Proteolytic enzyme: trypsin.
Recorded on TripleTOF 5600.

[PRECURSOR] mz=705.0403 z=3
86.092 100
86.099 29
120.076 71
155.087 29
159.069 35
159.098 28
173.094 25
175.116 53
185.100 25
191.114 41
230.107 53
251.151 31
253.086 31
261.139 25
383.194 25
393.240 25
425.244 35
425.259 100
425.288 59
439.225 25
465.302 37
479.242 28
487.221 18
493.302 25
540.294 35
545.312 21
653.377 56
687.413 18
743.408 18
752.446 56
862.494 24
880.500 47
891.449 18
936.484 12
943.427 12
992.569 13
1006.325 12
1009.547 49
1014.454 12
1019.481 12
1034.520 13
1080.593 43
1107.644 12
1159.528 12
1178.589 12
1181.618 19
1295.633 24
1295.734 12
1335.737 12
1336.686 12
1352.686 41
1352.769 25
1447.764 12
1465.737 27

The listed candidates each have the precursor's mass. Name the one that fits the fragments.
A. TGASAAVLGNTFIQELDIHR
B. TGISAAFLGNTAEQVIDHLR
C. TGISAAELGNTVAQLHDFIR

B, TGISAAFLGNTAEQVIDHLR. Tally of matched b and y ions: 4 for A, 10 for B and 1 for C.

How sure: very high, 99%
Peak identities: y3 (425.259), y5 (653.377), y6 (752.446), y1 (175.116), y8 (1009.547), y7 (880.500), y9 (1080.593), y12 (1352.686), y4 (540.294), y7-18 (862.494), y10 (1181.618), b8-18 (743.408), y13-18 (1447.764)